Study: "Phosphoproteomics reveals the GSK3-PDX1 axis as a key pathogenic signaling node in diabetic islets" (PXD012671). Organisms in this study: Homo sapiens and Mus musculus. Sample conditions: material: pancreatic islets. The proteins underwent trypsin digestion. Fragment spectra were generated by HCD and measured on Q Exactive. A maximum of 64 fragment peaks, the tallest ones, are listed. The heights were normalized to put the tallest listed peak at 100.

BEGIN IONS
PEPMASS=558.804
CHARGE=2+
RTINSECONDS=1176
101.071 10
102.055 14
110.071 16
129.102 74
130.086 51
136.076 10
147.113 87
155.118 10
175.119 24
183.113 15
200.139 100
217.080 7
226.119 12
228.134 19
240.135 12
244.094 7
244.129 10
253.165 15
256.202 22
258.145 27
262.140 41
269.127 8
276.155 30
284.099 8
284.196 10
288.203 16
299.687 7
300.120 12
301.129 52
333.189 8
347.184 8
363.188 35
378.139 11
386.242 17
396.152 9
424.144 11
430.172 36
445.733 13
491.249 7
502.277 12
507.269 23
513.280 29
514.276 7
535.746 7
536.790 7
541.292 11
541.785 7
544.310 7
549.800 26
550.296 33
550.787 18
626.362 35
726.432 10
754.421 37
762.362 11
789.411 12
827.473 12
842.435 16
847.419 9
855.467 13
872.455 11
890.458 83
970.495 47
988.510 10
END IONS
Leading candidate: LRNELQTDK, probability 0.99
Mods: none
Molecular formula: C46H81N15O17
Share of listed intensity explained: 43%
Cleavages seen: 6 of 8
Precursor neutral mass: 1115.593 Da
Residues the ladder does not order: L1-R2, N3-E4
Fragment annotation:
immonium Q: 101.071
immonium E: 102.055
y_1-18: 129.102
y_1-17: 130.086
y_1: 147.113
y_2-18: 244.129
b_2-17: 253.165
y_2: 262.140
y_3: 363.188
y_4: 491.249
b_4: 513.280
p-18(2+): 549.800
p-17(2+): 550.296
b_5: 626.362
b_6: 754.421
a_7: 827.473
y_7: 847.419
b_7: 855.467
b_8: 970.495